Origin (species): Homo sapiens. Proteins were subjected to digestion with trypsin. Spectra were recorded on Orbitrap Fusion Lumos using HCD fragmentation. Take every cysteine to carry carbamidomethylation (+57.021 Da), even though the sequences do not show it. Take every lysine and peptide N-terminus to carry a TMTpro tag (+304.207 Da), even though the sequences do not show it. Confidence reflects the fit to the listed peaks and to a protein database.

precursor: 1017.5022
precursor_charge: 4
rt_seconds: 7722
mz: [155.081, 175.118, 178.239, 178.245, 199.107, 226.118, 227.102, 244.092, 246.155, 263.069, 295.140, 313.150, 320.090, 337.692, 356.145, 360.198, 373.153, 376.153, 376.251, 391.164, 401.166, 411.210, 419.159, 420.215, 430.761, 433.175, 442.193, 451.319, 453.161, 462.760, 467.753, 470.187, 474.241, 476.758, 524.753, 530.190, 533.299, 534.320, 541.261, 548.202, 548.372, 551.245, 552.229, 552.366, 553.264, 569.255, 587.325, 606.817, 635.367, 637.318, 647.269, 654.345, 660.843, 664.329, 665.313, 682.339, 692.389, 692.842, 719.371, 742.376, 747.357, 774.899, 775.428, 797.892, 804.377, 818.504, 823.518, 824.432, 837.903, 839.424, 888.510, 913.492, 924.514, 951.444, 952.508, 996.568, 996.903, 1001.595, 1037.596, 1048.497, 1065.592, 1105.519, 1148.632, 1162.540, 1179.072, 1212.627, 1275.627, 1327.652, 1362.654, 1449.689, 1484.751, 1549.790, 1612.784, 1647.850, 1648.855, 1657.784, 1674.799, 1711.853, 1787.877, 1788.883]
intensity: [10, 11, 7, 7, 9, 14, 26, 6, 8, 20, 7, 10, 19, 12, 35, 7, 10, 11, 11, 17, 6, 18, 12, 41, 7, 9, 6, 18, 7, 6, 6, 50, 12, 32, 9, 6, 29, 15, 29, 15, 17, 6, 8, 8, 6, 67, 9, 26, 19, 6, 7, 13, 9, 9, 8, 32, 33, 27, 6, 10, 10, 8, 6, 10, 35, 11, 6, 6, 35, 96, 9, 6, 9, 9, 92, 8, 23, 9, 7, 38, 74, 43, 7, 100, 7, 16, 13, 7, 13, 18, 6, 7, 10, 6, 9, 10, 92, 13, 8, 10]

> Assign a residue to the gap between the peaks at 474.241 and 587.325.
The difference is 113.084, which corresponds to leucine or isoleucine (L/I), residue mass 113.084.

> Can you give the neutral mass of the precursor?
It is 4065.980 Da, since (m/z − 1.00728) × 4 gives that value.

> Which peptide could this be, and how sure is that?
{"ASATGM[Oxidation]IIM[Oxidation]DGVEVPEENVLPGASSLGGPFGCLNNAR": "99%"}

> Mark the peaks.
ion	m/z
internal PG	155.081
y(1)	175.118
internal PE-CO	199.107
internal PGA	226.118
internal PE	227.102
internal EN	244.092
y(2)	246.155
internal M[Oxidation]D	263.069
internal PGAS	313.150
internal M[Oxidation]DG	320.090
internal PEE	356.145
y(3)	360.198
internal IM[Oxidation]D	376.153
b(1)	376.251
internal DGVE	401.166
internal M[Oxidation]DGV	419.159
internal IM[Oxidation]DG	433.175
internal PEEN	470.187
y(4)	474.241
y(9)²⁺	524.753
b(3)	534.320
y(10)²⁺	553.264
internal PEENV	569.255
y(5)	587.325
b(4)	635.367
internal PEENVL	682.339
b(5)	692.389
y(6)	747.357
b(6)-CH4SO	775.428
y(7)	804.377
y(17)²⁺	837.903
b(6)	839.424
b(7)-CH4SO	888.510
a(7)	924.514
y(8)	951.444
b(7)	952.508
b(8)-CH4SO	1001.595
a(8)	1037.596
y(9)	1048.497
b(8)	1065.592
y(10)	1105.519
b(9)-CH4SO	1148.632
y(11)	1162.540
b(9)	1212.627
y(12)	1275.627
b(10)	1327.652
y(13)	1362.654
y(14)	1449.689
b(13)	1612.784
b(14)-CH4SO	1647.850
b(14)-CH4SO iso1	1648.855
y(17)-NH3	1657.784
y(17)	1674.799
b(14)	1711.853
y(18)	1787.877
y(18) iso1	1788.883